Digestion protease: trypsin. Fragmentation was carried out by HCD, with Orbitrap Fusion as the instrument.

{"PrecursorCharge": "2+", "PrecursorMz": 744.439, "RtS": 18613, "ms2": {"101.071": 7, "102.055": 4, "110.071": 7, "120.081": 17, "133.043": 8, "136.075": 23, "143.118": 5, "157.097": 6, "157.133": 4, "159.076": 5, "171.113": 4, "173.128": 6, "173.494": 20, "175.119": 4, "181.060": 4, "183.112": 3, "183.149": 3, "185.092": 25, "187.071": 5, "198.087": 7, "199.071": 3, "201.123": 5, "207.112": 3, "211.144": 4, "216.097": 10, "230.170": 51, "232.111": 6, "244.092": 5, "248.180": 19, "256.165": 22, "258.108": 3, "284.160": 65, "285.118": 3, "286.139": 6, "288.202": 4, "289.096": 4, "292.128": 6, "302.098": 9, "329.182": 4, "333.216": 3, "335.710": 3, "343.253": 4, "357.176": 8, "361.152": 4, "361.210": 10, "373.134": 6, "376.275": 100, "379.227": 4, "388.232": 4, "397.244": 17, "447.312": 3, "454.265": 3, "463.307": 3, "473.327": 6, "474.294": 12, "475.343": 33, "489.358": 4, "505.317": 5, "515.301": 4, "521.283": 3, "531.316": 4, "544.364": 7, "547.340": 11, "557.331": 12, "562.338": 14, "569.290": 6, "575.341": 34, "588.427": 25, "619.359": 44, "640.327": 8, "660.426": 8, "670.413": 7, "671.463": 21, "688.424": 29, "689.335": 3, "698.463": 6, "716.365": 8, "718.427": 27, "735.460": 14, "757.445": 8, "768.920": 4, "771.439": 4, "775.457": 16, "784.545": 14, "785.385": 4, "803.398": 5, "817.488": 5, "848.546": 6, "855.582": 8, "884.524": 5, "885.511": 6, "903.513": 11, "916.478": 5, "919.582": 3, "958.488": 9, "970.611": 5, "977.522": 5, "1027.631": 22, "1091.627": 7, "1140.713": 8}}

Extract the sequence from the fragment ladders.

Precursor m/z = 744.439, charge = 2+, neutral mass = 1486.863 Da.

Here is the y series, read from the C-terminus and starting from water plus a proton (19.018):
y1 376.275: +357.257 = K(+229.16)
y2 475.343: +99.068 = V
y3 588.427: +113.084 = L/I
y4 735.460: +147.033 = M(+15.99)
y5 848.546: +113.086 = L/I
y6 919.582: +71.036 = A
y8 1091.627: +172.045 = perhaps D + G (order unknown)
From the last y ion to the intact peptide (MH+): 396.24 = an unread stretch

The b ions, taken from the N-terminus, build up from a proton (1.007):
b2 185.092: +184.085 = perhaps P + S (order unknown)
b3 284.160: +99.068 = V
b4 397.244: +113.084 = L/I
b5 454.265: +57.021 = G
b6 569.290: +115.025 = D
b7 640.327: +71.037 = A

Partial sequence: (184.085 Da)VLGDALM(+15.99)LVK(+229.16). Mass does not tell L from I, so L stands for either.

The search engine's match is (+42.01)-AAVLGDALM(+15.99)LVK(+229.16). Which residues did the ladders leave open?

(+42.01)-AA weighs 184.085, for the gap of 184.085.
The whole peptide comes to 1486.863 Da, against 1486.863 measured.

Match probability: 99%
Peaks accounted for: 376.28 is y1, 475.34 is y2, 588.43 is y3, 735.46 is y4, 848.55 is y5, 919.58 is y6, 1091.63 is y8, 185.09 is b2, 284.16 is b3, 397.24 is b4, 454.27 is b5, 569.29 is b6, 640.33 is b7, 671.46 is y4-CH4SO, 784.55 is y5-CH4SO, 855.58 is y6-CH4SO, 970.61 is y7-CH4SO, 1027.63 is y8-CH4SO, 1140.71 is y9-CH4SO, 157.10 is a2, 256.17 is a3, 244.09 is internal GDA, 286.14 is internal LGD, 357.18 is internal LGDA, 230.17 is cleaved tag
Probable co-eluting peptide: (+229.16)-MLTISQC(+57.02)SLADDAAYQC(+57.02)VVGGEK(+229.16), 4+, precursor 744.37. Ions: 474.29 is b2, 505.32 is y2, 562.34 is y3, 575.34 is b3, 619.36 is y4, 688.42 is b4, 718.43 is y5, 775.46 is b5, 903.51 is b6, 977.52 is y7